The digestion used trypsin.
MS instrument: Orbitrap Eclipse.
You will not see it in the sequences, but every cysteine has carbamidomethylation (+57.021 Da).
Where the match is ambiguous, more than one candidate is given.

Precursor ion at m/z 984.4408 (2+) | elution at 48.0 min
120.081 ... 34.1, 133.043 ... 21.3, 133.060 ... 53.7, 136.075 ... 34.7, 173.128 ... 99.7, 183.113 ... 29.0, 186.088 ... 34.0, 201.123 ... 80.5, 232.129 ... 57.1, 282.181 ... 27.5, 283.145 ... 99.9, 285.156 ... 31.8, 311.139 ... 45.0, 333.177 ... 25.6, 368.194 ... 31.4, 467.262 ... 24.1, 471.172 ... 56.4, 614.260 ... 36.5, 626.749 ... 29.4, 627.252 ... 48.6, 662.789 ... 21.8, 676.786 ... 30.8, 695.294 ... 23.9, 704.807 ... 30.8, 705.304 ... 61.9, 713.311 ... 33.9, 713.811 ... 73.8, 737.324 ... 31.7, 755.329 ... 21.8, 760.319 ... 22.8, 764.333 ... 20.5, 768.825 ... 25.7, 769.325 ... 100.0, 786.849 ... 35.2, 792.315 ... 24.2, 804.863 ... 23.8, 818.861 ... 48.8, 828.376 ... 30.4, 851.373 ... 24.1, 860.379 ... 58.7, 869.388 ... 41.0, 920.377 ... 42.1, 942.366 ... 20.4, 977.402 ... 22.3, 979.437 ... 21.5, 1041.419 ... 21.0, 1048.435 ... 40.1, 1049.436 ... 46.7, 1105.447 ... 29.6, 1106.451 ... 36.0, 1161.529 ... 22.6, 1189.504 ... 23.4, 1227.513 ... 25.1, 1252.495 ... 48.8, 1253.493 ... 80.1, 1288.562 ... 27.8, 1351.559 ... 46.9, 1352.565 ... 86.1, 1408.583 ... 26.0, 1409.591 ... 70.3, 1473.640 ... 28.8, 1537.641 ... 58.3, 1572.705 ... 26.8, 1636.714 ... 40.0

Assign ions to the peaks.
133.060: y1 +N; 232.129: y2 +V; 333.177: y3 +T; 311.139: b2 +FY; 471.172: b3 +C; 792.315: b6 +SPH; 920.377: b7 +Q; 977.402: b8 +G; 1048.435: b9 +A; 1105.447: b10 +G; 1252.495: b11 +M[+15.9949]; 626.749: b11++; 1351.559: b12 +V; 1408.583: b13 +G; 768.825: b14++ +Q; 760.319: b14-NH3++; 283.145: a2; 186.088: int. GAG; 285.156: int. VGQ; 120.081: imm(F); 133.043: imm(C(cam)); 136.075: imm(Y); 1049.436: b9 isotope; 1106.451: b10 isotope

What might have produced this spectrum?
FYCSPHQGAGM[+15.9949]VGQVTVN
Probability: 0.99
Other candidates: nothing close

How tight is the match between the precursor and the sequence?
The calculated m/z is 984.4406, so the error is +0.2 ppm.